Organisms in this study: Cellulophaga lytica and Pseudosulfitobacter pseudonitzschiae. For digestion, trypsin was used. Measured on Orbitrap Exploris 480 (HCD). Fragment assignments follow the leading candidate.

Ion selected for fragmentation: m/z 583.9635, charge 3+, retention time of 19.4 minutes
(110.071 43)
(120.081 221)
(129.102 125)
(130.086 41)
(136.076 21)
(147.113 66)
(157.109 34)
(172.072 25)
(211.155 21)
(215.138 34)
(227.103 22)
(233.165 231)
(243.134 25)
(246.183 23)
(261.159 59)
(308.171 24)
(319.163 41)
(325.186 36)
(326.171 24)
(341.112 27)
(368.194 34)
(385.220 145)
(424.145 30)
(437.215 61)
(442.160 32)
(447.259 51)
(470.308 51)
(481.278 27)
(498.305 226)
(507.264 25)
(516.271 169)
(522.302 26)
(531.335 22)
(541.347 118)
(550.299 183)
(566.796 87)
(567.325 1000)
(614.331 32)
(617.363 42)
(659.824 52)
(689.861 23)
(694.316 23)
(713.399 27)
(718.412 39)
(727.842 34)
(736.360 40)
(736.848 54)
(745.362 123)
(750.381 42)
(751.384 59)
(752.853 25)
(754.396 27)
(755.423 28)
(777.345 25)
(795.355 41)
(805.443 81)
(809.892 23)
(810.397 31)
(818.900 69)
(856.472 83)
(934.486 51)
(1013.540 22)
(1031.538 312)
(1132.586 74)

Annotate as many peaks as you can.
120.081 is immonium F, 129.102 is y1-H2O+, 130.086 is y1-NH3+, 147.113 is y1+, 172.072 is int. GN, 227.103 is int. PE, 233.165 is a2+, 261.159 is b2+, 319.163 is y3+, 447.259 is y4+, 507.264 is y10-H2O++, 516.271 is y10++, 566.796 is y11++, 617.363 is y6+, 659.824 is y13++, 718.412 is y7+, 736.360 is b15-NH3++, 736.848 is y15-NH3++, 745.362 is y15++, 805.443 is y8+, 809.892 is y16-H2O++, 810.397 is y16-H2O++ iso1, 818.900 is y16++, 934.486 is y9+, 1031.538 is y10+, 1132.586 is y11+

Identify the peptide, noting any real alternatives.
LFGNGETPESTGIKGDK, probability 0.99

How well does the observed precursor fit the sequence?
theoretical_mz=583.9600; error=+6.0 ppm.

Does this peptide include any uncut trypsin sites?
The number of missed sites is 1: after K14.

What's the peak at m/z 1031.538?
The peak at m/z 1031.538 belongs to y10+, i.e. the last 10 residues (PESTGIKGDK), charge 1+.

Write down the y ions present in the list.
y1, y3, y4, y6, y7, y8, y9, y10, y11, y13, y15 and y16.